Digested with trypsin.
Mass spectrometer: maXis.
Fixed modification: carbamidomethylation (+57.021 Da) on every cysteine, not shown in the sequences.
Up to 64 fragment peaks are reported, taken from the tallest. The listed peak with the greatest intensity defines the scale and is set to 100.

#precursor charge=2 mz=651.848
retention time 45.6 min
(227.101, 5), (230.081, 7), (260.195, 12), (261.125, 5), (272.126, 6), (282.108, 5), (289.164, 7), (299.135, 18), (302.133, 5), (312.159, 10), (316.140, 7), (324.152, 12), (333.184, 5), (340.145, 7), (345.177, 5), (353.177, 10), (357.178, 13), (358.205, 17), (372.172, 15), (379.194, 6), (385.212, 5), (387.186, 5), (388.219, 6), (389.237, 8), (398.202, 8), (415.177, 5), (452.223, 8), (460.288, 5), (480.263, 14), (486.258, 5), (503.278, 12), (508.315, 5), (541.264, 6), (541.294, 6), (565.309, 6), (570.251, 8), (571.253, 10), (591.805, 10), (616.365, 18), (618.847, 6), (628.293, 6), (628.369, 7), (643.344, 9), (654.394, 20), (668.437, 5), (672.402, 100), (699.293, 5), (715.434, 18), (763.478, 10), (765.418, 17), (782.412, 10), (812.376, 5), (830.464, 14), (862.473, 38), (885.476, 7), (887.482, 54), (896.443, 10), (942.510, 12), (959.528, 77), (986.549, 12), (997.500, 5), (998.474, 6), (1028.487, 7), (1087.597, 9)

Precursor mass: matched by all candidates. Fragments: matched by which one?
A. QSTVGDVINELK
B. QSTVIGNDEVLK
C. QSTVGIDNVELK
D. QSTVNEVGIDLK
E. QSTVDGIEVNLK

QSTVGDVINELK, listed as A. Compare the matched b and y ions: 9 for A, 4 for B, 6 for C, 4 for D and 5 for E.

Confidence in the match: confident, 99%
Peaks accounted for:
mz,ion
887.482,y8
299.135,b3-H2O
616.365,y5
715.434,y6
830.464,y7
357.178,int. INE
260.195,y2
503.278,y4
986.549,y9
896.443,b9-H2O
1087.597,y10
570.251,b6-H2O
398.202,b4-H2O
389.237,y3
272.126,int. VGD
486.258,y4-NH3
345.177,int. STVG